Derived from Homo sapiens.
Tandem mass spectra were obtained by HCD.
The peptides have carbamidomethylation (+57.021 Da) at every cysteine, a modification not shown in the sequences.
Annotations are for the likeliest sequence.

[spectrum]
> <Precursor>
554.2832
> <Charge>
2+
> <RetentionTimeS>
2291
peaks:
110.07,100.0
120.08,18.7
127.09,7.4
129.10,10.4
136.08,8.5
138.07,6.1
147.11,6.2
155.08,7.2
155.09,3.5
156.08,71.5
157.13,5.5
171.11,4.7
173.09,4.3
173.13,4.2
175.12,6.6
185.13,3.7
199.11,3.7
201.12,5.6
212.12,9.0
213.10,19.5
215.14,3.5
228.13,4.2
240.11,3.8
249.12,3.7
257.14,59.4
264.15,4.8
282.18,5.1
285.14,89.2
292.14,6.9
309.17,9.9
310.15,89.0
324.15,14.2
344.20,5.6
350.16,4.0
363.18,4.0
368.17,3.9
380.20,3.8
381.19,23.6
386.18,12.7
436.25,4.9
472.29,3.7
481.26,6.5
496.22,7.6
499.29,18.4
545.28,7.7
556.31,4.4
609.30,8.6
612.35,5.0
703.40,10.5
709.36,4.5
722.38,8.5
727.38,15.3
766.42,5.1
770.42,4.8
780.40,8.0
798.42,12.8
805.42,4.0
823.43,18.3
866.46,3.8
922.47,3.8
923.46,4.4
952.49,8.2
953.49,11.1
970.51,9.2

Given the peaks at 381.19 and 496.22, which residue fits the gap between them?
The step is 115.03; aspartate (D) has residue mass 115.03 and matches it.

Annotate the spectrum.
156.08 y1, 213.10 y2, 310.15 y3, 381.19 y4, 496.22 y5, 609.30 y6, 722.38 y7, 823.43 y8, 970.51 y9, 285.14 b2, 386.18 b3, 612.35 b5, 727.38 b6, 798.42 b7, 952.49 b9, 138.07 y1-18, 292.14 y3-18, 363.18 y4-18, 805.42 y8-18, 368.17 b3-18, 481.26 b4-18, 709.36 b6-18, 780.40 b7-18, 257.14 a2, 770.42 a7, 545.28 p-18^2, 127.09 int PG-28, 155.08 int PG, 215.14 int TI, 249.12 int FT, 110.07 immonium H, 120.08 immonium F

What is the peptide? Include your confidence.
HFTILDAPGH
Estimated confidence: confident
Also possible: none close

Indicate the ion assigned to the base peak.
m/z 110.07, ion immonium H, the immonium ion of histidine.

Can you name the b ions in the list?
b2, b3, b5, b6, b7 and b9.